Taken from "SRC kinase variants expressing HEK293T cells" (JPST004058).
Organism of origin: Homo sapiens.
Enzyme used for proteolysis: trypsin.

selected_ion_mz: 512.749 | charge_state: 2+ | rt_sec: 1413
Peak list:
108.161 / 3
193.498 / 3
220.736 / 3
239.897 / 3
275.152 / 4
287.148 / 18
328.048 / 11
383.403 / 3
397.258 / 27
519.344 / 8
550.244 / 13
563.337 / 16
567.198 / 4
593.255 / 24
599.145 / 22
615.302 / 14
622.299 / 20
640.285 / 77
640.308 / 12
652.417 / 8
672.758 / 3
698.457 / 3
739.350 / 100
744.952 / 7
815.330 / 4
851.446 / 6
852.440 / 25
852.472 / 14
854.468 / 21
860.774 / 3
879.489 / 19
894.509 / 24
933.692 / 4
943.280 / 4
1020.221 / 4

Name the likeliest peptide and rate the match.
GDIVY(+79.97)IHK (95%)

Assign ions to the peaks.
397.258 -> y3, 640.285 -> y4, 739.350 -> y5, 852.440 -> y6

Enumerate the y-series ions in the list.
y3, y4, y5 and y6.

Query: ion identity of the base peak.
It is y5 at m/z 739.350: the last 5 residues (VYIHK), charge 1+.

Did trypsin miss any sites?
Missed cleavages: none.